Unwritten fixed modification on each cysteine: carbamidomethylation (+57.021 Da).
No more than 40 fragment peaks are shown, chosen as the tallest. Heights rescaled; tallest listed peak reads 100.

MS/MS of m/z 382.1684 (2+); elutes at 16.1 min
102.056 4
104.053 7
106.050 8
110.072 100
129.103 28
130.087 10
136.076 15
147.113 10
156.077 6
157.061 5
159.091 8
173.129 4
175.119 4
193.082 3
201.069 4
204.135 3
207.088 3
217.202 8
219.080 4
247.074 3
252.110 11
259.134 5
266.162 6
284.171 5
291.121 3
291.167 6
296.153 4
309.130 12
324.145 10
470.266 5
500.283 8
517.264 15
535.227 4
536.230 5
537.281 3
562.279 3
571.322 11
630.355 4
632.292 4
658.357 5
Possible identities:
1. MDPEGSK	confident
Mods: none
Calculated monoisotopic mass: 762.3218 Da
Precursor mass error: +0.6 ppm
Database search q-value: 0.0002
Species: Homo sapiens
Order not shown by the fragments: P3-E4, G5-S6
Peak identities:
102.056: immonium E
104.053: immonium M
129.103: y1-H2O
130.087: y1-NH3
147.113: y1
219.080: a2
247.074: b2
259.134: y5 2+
291.167: y3
517.264: y5
632.292: y6

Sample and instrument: The biological source of the sample is Homo sapiens. Sample conditions: material: brain tissue; clinical group: idiopathic Parkinson's disease. Protease: trypsin. Which instrument and fragmentation? Q Exactive HF and HCD.